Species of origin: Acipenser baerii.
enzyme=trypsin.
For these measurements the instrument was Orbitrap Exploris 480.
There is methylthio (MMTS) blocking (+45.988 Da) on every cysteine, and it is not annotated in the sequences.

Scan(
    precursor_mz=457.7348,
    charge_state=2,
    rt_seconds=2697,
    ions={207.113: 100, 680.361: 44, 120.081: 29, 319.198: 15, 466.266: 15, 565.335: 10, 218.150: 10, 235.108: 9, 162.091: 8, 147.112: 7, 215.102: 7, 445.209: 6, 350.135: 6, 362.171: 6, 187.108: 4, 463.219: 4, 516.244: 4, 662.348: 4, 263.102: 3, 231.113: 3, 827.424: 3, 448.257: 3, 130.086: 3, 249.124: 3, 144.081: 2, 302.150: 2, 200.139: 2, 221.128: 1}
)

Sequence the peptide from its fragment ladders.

With a charge of 2+, the precursor at m/z 457.7348 amounts to 913.455 Da as a neutral molecule.

y series, reading in from the C-terminus, initial value water plus a proton (19.018):
y1 147.112: +128.094 = K
y2 218.150: +71.038 = A
y3 319.198: +101.048 = T
y4 466.266: +147.068 = F
y5 565.335: +99.069 = V
y6 680.361: +115.026 = D
y7 827.424: +147.063 = F
Delta mass, final y ion to intact peptide (MH+): 87.04 = S

The b-ion series, read from the N-terminus, with a start of 1.007 (one proton):
b2 235.108: +234.101 = a gap that fits A + Y, or F + S, or H + P (order open)
b3 350.135: +115.027 = D

The assignment is SFDVFTAK, and calculation gives its mass as 913.455 Da.

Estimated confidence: 0.99
Peak annotations:
147.112	y1
218.150	y2
319.198	y3
466.266	y4
565.335	y5
680.361	y6
827.424	y7
235.108	b2
350.135	b3
130.086	y1-NH3
200.139	y2-H2O
448.257	y4-H2O
662.348	y6-H2O
207.113	a2
187.108	int DV-CO
215.102	int DV
221.128	int FT-CO
231.113	int FT-H2O
249.124	int FT
263.102	int FD
362.171	int FDV
463.219	int DVFT
120.081	imm F